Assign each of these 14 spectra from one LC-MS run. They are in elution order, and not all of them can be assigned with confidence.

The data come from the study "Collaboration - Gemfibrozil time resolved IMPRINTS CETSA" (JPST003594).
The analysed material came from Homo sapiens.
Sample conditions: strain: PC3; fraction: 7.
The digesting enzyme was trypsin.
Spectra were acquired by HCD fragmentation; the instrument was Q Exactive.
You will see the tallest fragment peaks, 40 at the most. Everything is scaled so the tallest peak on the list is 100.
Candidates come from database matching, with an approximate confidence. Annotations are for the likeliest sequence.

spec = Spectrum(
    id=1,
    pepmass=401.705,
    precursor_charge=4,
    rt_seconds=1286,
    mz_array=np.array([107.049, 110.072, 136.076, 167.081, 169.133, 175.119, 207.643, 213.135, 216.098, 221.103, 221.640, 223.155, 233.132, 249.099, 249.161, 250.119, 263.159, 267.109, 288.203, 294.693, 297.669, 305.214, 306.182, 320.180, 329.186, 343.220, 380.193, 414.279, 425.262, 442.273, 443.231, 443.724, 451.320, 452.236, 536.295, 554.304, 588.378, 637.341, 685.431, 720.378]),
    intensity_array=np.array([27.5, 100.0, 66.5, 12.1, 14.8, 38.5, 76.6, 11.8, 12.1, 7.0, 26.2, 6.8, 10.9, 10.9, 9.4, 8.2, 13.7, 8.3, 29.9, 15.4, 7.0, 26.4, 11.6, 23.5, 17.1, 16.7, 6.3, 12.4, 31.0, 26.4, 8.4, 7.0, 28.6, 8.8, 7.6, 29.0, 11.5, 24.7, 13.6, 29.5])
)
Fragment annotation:
110.07	imm. H
136.08	imm. Y
175.12	y1
213.14	y3^2+
221.64	b1^2+
249.10	internal EH-H2O
263.16	b2^2+
267.11	internal EH
288.20	y2
305.21	intact tag
320.18	b3^2+
380.19	internal EHI
414.28	a1
425.26	y3
442.27	b1
443.23	b5-H2O^2+
443.72	b5-NH3^2+
452.24	b5^2+
536.30	y4-H2O
554.30	y4
637.34	y5-CH4SO
Plausible peptides:
#1 [+304.2071]-HT[-18.0106]NYTM[+15.9949]EHIR (confidence 75%)
#2 [+304.2071]-HTNYT[-18.0106]M[+15.9949]EHIR (confidence 15%)
The doubt is over which residue is modified.

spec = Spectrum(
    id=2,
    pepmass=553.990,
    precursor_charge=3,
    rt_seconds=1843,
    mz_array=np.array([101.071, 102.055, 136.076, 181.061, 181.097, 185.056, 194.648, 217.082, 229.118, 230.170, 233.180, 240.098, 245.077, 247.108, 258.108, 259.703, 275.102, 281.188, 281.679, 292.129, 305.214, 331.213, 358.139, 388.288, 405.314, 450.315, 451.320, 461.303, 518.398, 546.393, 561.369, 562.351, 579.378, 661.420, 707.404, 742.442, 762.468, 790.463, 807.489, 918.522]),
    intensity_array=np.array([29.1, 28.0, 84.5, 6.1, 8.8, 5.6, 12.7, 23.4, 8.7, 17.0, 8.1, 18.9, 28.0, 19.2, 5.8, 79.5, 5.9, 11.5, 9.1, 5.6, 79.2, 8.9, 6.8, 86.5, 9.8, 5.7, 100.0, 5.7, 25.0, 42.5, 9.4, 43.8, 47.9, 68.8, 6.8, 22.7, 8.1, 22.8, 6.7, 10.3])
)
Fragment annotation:
101.07	imm. Q
102.06	imm. E
136.08	imm. Y
217.08	internal DE-CO
229.12	internal LD
240.10	internal EQ-H2O
245.08	internal DE
258.11	internal EQ
281.68	y2-NH3^2+
292.13	internal QY
305.21	intact tag
331.21	b3^2+
405.31	a1
451.32	y1
518.40	a2
546.39	b2
561.37	y2-H2O
562.35	y2-NH3
579.38	y2
661.42	b3
742.44	y3
762.47	a4
790.46	b4
918.52	b5
Plausible peptides:
#1 K[+304.2071]LDEQYQK[+304.2071] (confidence 90%)
Elemental formula: C62[13C]14H124N14[15N]4O22

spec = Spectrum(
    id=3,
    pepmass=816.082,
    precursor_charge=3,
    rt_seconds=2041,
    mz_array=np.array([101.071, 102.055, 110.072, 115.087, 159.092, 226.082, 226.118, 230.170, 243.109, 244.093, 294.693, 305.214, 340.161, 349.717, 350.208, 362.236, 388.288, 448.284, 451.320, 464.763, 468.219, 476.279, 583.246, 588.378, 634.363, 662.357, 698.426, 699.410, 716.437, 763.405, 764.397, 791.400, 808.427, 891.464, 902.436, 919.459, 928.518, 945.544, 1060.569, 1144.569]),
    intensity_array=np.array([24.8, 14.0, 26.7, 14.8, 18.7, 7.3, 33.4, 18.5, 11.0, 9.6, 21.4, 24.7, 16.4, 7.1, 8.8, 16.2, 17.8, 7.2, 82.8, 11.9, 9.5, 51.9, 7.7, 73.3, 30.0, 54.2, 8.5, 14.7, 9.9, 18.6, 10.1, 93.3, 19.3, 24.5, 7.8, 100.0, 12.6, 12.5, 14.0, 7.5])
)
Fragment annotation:
101.07	imm. Q
102.06	imm. E
110.07	imm. H
159.09	imm. W
226.12	internal QP
243.11	internal QN
244.09	internal QN[+0.9840]
294.69	y2^2+
305.21	intact tag
340.16	internal PQN
350.21	y3-NH3^2+
362.24	b1
448.28	a2
451.32	y1
464.76	y5-NH3^2+
468.22	internal QPQN
476.28	b2
583.25	internal PQNQN[+0.9840]
588.38	y2
634.36	a3
662.36	b3
698.43	y3-H2O
699.41	y3-NH3
716.44	y3
763.41	a4
764.40	y10^2+
791.40	b4
891.46	a5
902.44	b5-NH3
919.46	b5
928.52	y5-NH3
945.54	y5
1060.57	y6
1144.57	b7
Plausible peptides:
#1 [+304.2071]-GNWEQPQNQN[+0.9840]QTQHK[+304.2071] (confidence 98%)
Elemental formula: C92[13C]14H162N28[15N]4O34

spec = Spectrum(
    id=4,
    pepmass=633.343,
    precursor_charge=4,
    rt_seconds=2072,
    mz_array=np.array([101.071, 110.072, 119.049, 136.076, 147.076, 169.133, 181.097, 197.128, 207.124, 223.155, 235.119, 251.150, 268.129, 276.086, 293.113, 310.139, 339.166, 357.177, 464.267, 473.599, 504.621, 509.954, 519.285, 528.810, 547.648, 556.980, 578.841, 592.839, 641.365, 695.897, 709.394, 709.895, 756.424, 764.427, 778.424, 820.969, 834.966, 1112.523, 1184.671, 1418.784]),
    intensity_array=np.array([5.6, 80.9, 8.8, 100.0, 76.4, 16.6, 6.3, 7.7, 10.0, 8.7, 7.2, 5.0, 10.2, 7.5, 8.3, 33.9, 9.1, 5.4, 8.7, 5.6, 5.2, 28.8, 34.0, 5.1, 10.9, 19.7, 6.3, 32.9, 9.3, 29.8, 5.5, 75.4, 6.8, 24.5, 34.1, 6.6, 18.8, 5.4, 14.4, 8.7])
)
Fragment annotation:
101.07	imm. Q
110.07	imm. H
136.08	imm. Y
147.08	y1
169.13	internal PV-CO
197.13	internal PV
207.12	internal PH-CO
223.16	internal HI-CO
235.12	internal PH
251.15	internal HI
293.11	y2-NH3
310.14	y2
357.18	internal PTSA
473.60	b9^3+
519.29	b10^3+
528.81	b6^2+
556.98	b11^3+
592.84	b7^2+
641.37	b8^2+
709.90	b9^2+
778.42	b10^2+
834.97	b11^2+
1184.67	b7
1418.78	b9
Plausible peptides:
#1 [+304.2071]-RPLEQQQPHHIPTSAPVYQ (confidence 90%)
Elemental formula: C107[13C]7H177N31[15N]2O32

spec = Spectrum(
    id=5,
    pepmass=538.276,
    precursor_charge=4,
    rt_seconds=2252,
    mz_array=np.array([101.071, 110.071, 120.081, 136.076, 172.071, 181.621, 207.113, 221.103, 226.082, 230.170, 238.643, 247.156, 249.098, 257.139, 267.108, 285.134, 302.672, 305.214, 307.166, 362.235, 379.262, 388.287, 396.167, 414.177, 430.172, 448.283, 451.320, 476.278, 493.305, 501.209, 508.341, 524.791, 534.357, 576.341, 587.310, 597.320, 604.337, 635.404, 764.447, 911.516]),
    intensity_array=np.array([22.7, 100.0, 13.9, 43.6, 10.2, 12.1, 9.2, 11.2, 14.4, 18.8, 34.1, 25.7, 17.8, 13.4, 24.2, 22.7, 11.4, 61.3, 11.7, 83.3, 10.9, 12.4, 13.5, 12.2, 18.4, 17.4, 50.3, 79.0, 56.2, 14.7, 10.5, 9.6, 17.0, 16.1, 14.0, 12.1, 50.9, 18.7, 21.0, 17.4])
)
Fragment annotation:
101.07	imm. Q
110.07	imm. H
120.08	imm. F
136.08	imm. Y
249.10	internal EH-H2O
257.14	internal HF-CO
267.11	internal EH
285.13	internal HF
305.21	intact tag
362.24	b1
396.17	internal EHF-H2O
414.18	internal EHF
430.17	internal YEH
448.28	a2
451.32	y1
476.28	b2
501.21	internal AYEH
534.36	y2-CH4SO
576.34	a3
587.31	b3-NH3
604.34	b3
635.40	y3-CH4SO
764.45	y4-CH4SO
911.52	y5-CH4SO
Plausible peptides:
#1 [+304.2071]-GNQAAYEHFETM[+15.9949]K[+304.2071] (confidence 50%)

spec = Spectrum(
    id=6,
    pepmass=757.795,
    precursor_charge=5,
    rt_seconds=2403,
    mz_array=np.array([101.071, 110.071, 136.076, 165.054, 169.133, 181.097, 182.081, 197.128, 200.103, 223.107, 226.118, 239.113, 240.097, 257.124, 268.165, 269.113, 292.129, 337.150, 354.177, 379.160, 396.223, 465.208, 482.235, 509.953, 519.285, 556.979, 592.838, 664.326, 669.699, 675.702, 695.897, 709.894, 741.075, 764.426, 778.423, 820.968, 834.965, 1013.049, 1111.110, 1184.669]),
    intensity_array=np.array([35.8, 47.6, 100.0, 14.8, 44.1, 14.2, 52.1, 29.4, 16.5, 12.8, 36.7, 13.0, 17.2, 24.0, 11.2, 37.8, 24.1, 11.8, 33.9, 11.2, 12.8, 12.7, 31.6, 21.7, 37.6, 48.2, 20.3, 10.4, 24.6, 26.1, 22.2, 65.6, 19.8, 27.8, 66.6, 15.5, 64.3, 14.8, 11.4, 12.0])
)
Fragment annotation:
101.07	imm. Q
110.07	imm. H
136.08	imm. Y
169.13	internal PV-CO
182.08	y1
197.13	internal PV
200.10	internal AQ
226.12	internal QP
257.12	internal QQ
268.17	internal APV
269.11	y2
292.13	internal YQ
354.18	internal QQP
379.16	y3-H2O
396.22	internal QPVA
482.24	internal QQQP
519.29	b10^3+
556.98	b11^3+
592.84	b7^2+
664.33	y6
675.70	b15^3+
709.89	b9^2+
741.08	b17^3+
778.42	b10^2+
834.97	b11^2+
1013.05	b15^2+
1111.11	b17^2+
1184.67	b7
Plausible peptides:
#1 [+304.2071]-RPLEQQQPHHIPTSAPVYQQPQQQPVAQSY (confidence 90%)
Elemental formula: C162[13C]7H259N47[15N]2O50

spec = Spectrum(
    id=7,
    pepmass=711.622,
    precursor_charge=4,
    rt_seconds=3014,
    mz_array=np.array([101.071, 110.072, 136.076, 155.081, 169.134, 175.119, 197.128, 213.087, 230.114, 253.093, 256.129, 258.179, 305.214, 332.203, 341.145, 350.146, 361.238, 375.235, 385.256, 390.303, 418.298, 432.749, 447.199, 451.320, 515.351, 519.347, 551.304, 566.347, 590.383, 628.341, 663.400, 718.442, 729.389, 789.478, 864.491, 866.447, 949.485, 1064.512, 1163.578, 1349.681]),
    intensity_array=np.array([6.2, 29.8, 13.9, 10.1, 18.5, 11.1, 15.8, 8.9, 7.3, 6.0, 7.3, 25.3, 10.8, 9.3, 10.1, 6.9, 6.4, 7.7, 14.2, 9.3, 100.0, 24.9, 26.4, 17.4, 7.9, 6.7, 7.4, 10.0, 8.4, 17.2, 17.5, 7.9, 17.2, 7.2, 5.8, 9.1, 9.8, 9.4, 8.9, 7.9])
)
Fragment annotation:
110.07	imm. H
155.08	internal PG
169.13	internal PV-CO
175.12	y1
197.13	internal PV
213.09	internal DP
253.09	internal HD
256.13	internal PGT
305.21	intact tag
341.15	internal GGEP
350.15	internal PHD
375.24	b4^2+
385.26	y3
390.30	a1
418.30	b1
432.75	b5^2+
447.20	internal PPHD
515.35	b2
551.30	b8-H2O^2+
628.34	y6
729.39	y7
864.49	b5
866.45	y8
949.49	y9-CH4SO
1064.51	y10-CH4SO
1163.58	y11-CH4SO
1349.68	y13-CH4SO
Plausible peptides:
#1 [+304.2071]-LPPHDPGTPVLSVVDM[+15.9949]HTGGEPLR as its M+2 isotope (confidence 80%)
#2 [+304.2071]-LPPHDP[+15.9949]GTPVLSVVDMHTGGEPLR as its M+2 isotope (confidence 10%)
The doubt is over which residue is modified.

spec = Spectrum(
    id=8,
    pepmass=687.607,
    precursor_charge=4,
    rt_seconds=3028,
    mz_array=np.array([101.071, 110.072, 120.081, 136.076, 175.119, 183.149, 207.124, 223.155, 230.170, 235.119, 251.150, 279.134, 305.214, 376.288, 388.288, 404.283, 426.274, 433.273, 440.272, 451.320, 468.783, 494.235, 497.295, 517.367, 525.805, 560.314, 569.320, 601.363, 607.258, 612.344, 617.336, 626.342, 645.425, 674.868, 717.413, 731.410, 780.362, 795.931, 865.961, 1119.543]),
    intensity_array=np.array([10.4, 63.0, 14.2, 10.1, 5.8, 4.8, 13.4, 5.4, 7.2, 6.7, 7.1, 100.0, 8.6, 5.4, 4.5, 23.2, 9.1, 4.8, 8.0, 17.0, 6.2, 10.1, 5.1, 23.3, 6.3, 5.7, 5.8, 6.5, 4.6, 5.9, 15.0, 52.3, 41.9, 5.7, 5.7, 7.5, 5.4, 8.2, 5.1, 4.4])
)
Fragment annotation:
101.07	imm. Q
110.07	imm. H
136.08	imm. Y
207.12	internal PH-CO
223.16	internal HL-CO
235.12	internal PH
251.15	internal HL
279.13	y2
305.21	intact tag
376.29	a1
404.28	b1
440.27	b5^2+
468.78	b6^2+
494.24	internal HLQD
497.30	b7^2+
517.37	b2
525.81	b8^2+
560.31	b9-H2O^2+
569.32	b9^2+
617.34	b10-H2O^2+
626.34	b10^2+
645.43	b3
674.87	b11^2+
731.41	b12^2+
795.93	b13^2+
865.96	b15-H2O^2+
Plausible peptides:
#1 [+304.2071]-VIQPHGGGSNPLEGTQHLQDVPY (confidence 99%)
Elemental formula: C115[13C]7H188N32[15N]2O38

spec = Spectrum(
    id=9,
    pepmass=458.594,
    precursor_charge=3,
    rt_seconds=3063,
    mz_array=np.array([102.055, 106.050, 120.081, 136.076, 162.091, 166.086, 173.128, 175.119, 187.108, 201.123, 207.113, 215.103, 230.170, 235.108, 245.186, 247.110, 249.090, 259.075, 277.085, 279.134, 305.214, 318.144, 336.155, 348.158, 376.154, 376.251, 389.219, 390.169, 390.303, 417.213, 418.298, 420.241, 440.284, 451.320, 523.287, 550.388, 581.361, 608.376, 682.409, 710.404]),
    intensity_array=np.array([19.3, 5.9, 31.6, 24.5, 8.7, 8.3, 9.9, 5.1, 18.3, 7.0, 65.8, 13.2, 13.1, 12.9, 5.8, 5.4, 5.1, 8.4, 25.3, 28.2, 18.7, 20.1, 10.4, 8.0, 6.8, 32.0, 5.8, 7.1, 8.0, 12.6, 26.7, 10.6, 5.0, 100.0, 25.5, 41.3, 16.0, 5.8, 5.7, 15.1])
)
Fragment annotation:
102.06	imm. E
120.08	imm. F
173.13	internal TV-CO
201.12	internal TV
207.11	a2
235.11	b2
247.11	internal VM[+15.9949]
249.09	internal M[+15.9949]E-CO
259.08	internal M[+15.9949]E-H2O
277.09	internal M[+15.9949]E
305.21	intact tag
318.14	b3-H2O
336.16	b3
348.16	internal TVM[+15.9949]
376.15	internal VM[+15.9949]E
390.17	internal M[+15.9949]EL
417.21	b4-H2O
451.32	y1
550.39	y2
Plausible peptides:
#1 SFTVM[+15.9949]ELVK[+304.2071] (confidence 99%)
Elemental formula: C56[13C]7H105N11[15N]2O18S

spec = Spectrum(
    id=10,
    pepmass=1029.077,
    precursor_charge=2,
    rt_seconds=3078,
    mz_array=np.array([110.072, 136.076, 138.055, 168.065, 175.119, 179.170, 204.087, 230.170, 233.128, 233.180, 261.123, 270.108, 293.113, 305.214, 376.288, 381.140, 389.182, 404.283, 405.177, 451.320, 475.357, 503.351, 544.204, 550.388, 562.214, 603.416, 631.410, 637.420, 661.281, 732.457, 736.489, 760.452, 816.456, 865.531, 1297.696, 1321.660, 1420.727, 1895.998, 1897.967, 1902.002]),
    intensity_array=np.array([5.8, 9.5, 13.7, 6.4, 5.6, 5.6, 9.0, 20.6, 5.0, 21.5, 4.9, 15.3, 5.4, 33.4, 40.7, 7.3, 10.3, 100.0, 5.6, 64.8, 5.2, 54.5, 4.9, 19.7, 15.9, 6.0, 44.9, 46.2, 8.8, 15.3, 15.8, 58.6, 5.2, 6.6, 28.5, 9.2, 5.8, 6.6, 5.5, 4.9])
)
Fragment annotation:
136.08	imm. Y
270.11	internal PGD
293.11	internal YE
305.21	intact tag
376.29	a1
404.28	b1
451.32	y1
475.36	a2
503.35	b2
550.39	y2
562.21	internal PGDYE
603.42	a3
631.41	b3
637.42	y3
661.28	internal PGDYEV
732.46	a4
736.49	y4
760.45	b4
865.53	y5
1297.70	y9
1321.66	b9
1420.73	b10
Plausible peptides:
#1 [+304.2071]-VVQEPGDYEVSVK[+304.2071] (confidence 99%)
Elemental formula: C80[13C]14H151N17[15N]4O29

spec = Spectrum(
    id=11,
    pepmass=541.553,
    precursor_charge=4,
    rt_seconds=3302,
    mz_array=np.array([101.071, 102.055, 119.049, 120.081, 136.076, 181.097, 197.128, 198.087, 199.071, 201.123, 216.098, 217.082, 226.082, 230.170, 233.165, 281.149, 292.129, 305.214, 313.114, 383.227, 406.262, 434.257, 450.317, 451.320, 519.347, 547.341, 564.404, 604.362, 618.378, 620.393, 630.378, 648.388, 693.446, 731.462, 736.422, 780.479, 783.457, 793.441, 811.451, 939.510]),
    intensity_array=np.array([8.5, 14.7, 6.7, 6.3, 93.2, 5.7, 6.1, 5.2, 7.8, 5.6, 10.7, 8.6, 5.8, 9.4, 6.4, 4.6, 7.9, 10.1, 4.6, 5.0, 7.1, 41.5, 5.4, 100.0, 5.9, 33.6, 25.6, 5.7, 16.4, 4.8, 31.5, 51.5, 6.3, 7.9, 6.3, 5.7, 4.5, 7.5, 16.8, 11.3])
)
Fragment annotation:
101.07	imm. Q
102.06	imm. E
136.08	imm. Y
198.09	internal NT-H2O
199.07	internal TD-H2O
201.12	internal LS
216.10	internal NT
217.08	internal TD
292.13	internal YQ
305.21	intact tag
406.26	a1
434.26	b1
451.32	y1
519.35	a2
547.34	b2
564.40	y2
620.39	a3
630.38	b3-H2O
648.39	b3
693.45	y3
780.48	y4
783.46	a4
793.44	b4-H2O
811.45	b4
939.51	b5
Plausible peptides:
#1 [+304.2071]-ELTYQNTDLSEIK[+304.2071] as its M+1 isotope (confidence 99%)
Elemental formula: C83[13C]14H158N18[15N]4O32

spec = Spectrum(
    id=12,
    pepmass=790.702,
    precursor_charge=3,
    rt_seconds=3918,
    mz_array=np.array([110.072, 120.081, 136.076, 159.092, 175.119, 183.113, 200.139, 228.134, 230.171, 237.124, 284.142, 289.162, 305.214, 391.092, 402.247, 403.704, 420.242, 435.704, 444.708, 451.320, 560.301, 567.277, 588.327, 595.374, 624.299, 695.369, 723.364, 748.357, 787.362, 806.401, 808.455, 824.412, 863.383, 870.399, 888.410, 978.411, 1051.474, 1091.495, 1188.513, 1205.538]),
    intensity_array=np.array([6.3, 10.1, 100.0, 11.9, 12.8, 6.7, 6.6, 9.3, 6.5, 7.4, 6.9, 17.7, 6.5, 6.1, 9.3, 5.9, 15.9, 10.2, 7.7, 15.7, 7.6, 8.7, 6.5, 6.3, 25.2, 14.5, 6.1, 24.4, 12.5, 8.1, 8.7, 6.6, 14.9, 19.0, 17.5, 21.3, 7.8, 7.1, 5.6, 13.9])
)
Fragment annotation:
136.08	imm. Y
159.09	imm. W
175.12	y1
200.14	internal LN-CO
228.13	internal LN
289.16	y3
305.21	intact tag
391.09	internal DDC[+57.0215]
402.25	y4
420.24	b1
560.30	b3-CH4SO
567.28	b2
588.33	y5
624.30	b3
723.36	b4-CH4SO
748.36	y6
787.36	b4
824.41	b5-CH4SO
863.38	y7
870.40	b5-H2O
888.41	b5
978.41	y8
1051.47	b6
1091.50	y9
1188.51	y10-NH3
1205.54	y10
Plausible peptides:
#1 [+304.2071]-DM[+15.9949]GYTYLNIDDC[+57.0215]WIGGR as its M+1 isotope (confidence 99%)
Elemental formula: C97[13C]7H154N24[15N]2O33S2

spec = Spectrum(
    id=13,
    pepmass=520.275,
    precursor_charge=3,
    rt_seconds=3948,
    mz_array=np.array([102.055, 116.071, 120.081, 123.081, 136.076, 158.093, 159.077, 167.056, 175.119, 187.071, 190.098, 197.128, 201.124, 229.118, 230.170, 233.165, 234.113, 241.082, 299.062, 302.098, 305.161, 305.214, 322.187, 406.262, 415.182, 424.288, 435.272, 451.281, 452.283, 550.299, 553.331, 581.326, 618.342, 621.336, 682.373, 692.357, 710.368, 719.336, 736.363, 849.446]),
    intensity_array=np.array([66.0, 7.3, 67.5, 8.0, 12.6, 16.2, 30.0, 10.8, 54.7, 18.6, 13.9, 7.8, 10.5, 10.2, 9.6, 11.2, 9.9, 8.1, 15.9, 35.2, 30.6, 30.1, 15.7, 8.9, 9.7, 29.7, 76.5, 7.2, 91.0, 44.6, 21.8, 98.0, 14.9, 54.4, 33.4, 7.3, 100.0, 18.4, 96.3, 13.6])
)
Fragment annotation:
102.06	imm. E
120.08	imm. F
158.09	y1-NH3
159.08	internal N[+0.9840]A-CO
175.12	y1
187.07	internal N[+0.9840]A
201.12	internal LN[+0.9840]-CO
229.12	internal LN[+0.9840]
302.10	internal N[+0.9840]AD
305.16	y2-NH3
305.21	intact tag
322.19	y2
415.18	internal LN[+0.9840]AD
424.29	a1
435.27	y3
452.28	b1
550.30	y4
553.33	a2
581.33	b2
621.34	y5
682.37	a3
692.36	b3-H2O
710.37	b3
719.34	y6-NH3
736.36	y6
849.45	y7
Plausible peptides:
#1 [+304.2071]-FEELN[+0.9840]ADLFR (confidence 99%)
Elemental formula: C65[13C]7H108N14[15N]2O22

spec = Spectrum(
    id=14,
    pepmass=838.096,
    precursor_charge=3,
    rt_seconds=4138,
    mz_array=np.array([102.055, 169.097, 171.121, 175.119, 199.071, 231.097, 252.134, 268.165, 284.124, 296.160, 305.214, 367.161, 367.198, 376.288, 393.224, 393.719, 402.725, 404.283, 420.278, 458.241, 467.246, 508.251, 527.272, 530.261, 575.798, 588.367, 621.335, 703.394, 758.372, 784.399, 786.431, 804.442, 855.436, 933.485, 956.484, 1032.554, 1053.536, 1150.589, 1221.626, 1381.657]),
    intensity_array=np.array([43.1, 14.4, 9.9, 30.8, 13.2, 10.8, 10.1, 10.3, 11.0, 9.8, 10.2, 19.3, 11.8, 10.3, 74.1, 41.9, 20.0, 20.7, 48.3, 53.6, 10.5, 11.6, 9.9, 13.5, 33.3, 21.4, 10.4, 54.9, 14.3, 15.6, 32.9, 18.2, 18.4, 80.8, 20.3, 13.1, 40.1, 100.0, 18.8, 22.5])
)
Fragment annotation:
102.06	imm. E
169.10	internal AP
175.12	y1
231.10	internal TE
296.16	internal PPT
305.21	intact tag
367.20	internal APPT
376.29	a1
393.22	y3
404.28	b1
508.25	y4
527.27	y9^2+
530.26	internal PPTAY
575.80	y10^2+
588.37	b3
621.34	y5
703.39	b4
784.40	y6
786.43	b5-H2O
804.44	b5
855.44	y7
933.49	b6
956.48	y8
1032.55	b7
1053.54	y9
1150.59	y10
1221.63	y11
1381.66	y12
Plausible peptides:
#1 [+304.2071]-VP[+15.9949]ADTEVVC[+57.0215]APPTAYIDFAR (confidence 70%)